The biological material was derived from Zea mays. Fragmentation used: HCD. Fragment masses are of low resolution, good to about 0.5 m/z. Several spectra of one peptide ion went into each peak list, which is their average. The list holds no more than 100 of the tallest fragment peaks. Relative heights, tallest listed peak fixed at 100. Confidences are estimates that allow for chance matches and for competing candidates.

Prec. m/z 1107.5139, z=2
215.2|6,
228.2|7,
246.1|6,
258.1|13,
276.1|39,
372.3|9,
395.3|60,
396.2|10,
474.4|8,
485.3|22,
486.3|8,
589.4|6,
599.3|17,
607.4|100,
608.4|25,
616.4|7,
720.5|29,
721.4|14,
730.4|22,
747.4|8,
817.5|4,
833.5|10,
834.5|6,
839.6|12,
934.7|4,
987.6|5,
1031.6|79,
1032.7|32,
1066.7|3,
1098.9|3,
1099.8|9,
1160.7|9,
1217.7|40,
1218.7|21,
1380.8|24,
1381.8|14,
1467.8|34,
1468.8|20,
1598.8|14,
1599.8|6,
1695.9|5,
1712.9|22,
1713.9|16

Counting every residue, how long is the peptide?
19 residues in total.

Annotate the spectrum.
395.3 → y3 +YGR
607.4 → y5 +PD
720.5 → y6 +L
833.5 → y7 +L
934.7 → y8 +T
1031.6 → y9 +P
1160.7 → y10 +E
1217.7 → y11 +G
1380.8 → y12 +Y
1467.8 → y13 +S
1598.8 → y14 +M
1712.9 → y15 +N
276.1 → b2 +C(cam)D
616.4 → b5 +LIN
747.4 → b6 +M
834.5 → b7 +S
215.2 → y2-NH3
589.4 → y5-H2O
1695.9 → y15-NH3
258.1 → b2-H2O
372.3 → b3-NH3
485.3 → b4-NH3
599.3 → b5-NH3
730.4 → b6-NH3
817.5 → b7-NH3
474.4 → a4
396.2 → y3 iso1
486.3 → b4-NH3 iso1
608.4 → y5 iso1
721.4 → y6 iso1
1032.7 → y9 iso1
1218.7 → y11 iso1
1381.8 → y12 iso1
1468.8 → y13 iso1
1599.8 → y14 iso1
1713.9 → y15 iso1

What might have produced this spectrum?
C(cam)DLINMSYGEPTLLPDYGR
Probability: 99%

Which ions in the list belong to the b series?
b2, b5, b6 and b7.

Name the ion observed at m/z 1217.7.
The peak at m/z 1217.7 is the ion y11, which here means the last 11 residues (GEPTLLPDYGR), charge 1+.

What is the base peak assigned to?
The ion at m/z 607.4 is y5, corresponding to the last 5 residues (PDYGR), charge 1+.

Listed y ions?
y3, y5, y6, y7, y8, y9, y10, y11, y12, y13, y14 and y15.